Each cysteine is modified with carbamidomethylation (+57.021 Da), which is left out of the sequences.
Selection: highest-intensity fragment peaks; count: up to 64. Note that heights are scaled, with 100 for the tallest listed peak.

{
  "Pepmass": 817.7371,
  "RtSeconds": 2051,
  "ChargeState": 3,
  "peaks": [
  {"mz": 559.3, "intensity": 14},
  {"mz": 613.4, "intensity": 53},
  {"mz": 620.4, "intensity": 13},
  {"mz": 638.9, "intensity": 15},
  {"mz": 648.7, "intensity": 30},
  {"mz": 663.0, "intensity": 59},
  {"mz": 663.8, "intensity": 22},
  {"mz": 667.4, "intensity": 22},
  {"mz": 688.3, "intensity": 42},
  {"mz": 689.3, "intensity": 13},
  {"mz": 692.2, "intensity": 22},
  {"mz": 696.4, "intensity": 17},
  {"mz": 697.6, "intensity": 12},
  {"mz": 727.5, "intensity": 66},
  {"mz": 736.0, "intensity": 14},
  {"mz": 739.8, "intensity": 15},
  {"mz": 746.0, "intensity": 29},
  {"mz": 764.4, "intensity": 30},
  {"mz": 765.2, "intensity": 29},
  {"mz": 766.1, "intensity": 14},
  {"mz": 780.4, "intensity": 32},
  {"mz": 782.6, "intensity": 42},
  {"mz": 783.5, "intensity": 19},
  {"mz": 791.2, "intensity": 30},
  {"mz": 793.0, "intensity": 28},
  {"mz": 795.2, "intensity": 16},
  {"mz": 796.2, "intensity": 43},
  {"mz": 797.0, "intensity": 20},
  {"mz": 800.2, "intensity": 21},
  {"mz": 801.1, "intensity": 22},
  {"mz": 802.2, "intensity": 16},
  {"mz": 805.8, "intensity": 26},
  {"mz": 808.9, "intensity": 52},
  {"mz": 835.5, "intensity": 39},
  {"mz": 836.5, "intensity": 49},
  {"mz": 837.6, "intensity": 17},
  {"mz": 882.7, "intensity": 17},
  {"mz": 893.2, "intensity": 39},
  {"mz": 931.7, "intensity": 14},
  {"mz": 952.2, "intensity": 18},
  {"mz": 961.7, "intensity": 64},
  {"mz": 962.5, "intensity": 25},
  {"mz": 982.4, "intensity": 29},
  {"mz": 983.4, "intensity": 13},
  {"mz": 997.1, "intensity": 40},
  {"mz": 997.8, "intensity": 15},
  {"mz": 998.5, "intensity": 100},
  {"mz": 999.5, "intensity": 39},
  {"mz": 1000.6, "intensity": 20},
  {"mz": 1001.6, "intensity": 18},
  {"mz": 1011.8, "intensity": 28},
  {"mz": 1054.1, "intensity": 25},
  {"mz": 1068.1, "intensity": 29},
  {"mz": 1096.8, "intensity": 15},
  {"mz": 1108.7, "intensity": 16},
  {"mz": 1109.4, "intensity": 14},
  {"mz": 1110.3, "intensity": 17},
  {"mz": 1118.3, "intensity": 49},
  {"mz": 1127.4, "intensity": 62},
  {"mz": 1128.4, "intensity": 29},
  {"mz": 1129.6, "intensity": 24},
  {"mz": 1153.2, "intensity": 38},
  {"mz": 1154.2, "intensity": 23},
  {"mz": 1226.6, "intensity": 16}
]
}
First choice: SEELAHLSDKDVEYFEELGLK
Estimated probability: 0.99
Modifications: none
Chemical formula: C109H167N25O39
Calculated mass: 2450.1853 Da
Intensity explained: 58%
Backbone bonds with an ion: 17 of 20
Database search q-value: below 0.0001
Identified fragments: y5 = 559.3 | b11²⁺ = 613.4 | b12²⁺ = 663.0 | b6 = 667.4 | y6 = 688.3 | y6 isotope = 689.3 | b13²⁺ = 727.5 | b7 = 780.4 | y13²⁺ = 793.0 | b14²⁺ = 808.9 | y7 = 835.5 | y14²⁺ = 836.5 | b15²⁺ = 882.7 | y15²⁺ = 893.2 | y16²⁺ = 961.7 | b9 = 982.4 | b9 isotope = 983.4 | y17²⁺ = 997.1 | y8 = 998.5 | y8 isotope = 999.5 | b17²⁺ = 1011.8 | b18²⁺ = 1068.1 | b19²⁺ = 1096.8 | y19²⁺ = 1118.3 | y9 = 1127.4 | y9 isotope = 1128.4 | b20²⁺ = 1153.2 | y10 = 1226.6

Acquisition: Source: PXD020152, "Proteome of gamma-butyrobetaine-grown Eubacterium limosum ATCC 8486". Species sampled: Eubacterium limosum. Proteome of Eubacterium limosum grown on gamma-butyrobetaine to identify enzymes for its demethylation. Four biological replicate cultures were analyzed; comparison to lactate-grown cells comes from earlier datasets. The sample: strain: ATCC 8486; genome: CP019962.1; material: cells; treatment: gamma-butyrobetaine as growth substrate; dose: 50 mM; medium: defined anaerobic low salt medium. Proteolysis: trypsin. The spectra were recorded on Orbitrap Fusion. Fragments were measured at unit resolution, so match them within 0.5 m/z.